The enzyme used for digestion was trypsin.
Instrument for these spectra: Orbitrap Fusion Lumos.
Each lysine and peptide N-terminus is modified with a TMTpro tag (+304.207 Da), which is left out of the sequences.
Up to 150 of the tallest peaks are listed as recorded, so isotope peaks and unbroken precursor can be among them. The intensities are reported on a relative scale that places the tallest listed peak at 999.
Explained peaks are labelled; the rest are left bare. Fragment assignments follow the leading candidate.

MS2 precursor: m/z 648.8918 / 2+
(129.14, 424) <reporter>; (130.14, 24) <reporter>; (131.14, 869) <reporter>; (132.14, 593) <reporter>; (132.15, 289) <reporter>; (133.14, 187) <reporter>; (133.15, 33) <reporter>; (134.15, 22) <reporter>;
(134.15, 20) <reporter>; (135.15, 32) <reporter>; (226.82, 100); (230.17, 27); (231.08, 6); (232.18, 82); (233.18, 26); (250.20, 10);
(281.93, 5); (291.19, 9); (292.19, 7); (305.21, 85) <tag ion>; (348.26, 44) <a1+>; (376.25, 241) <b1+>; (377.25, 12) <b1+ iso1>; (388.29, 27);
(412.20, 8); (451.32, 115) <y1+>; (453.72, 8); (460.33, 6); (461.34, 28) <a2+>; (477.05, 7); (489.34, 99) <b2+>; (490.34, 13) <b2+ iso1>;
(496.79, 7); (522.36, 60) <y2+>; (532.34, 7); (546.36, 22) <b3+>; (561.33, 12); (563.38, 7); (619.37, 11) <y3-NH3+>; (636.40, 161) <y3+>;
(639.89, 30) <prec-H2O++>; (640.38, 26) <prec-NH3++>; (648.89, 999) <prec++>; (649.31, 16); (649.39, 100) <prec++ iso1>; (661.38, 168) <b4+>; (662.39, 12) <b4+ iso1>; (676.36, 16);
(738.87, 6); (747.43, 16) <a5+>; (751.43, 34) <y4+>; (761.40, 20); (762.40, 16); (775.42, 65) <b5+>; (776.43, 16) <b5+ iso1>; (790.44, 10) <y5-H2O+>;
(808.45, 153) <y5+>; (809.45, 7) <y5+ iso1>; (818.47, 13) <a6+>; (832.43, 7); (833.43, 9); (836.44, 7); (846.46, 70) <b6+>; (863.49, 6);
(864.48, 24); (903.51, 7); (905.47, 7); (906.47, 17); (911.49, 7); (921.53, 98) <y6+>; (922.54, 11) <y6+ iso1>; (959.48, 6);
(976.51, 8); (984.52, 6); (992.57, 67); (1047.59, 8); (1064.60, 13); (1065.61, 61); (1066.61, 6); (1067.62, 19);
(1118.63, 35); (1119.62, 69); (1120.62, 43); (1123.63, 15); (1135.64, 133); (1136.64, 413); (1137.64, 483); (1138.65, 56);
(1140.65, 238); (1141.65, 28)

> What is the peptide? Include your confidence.
AIGDNAK
Confidence in the match: very high

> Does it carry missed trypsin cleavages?
It has none.

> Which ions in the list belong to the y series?
y1, y2, y3, y4, y5 and y6.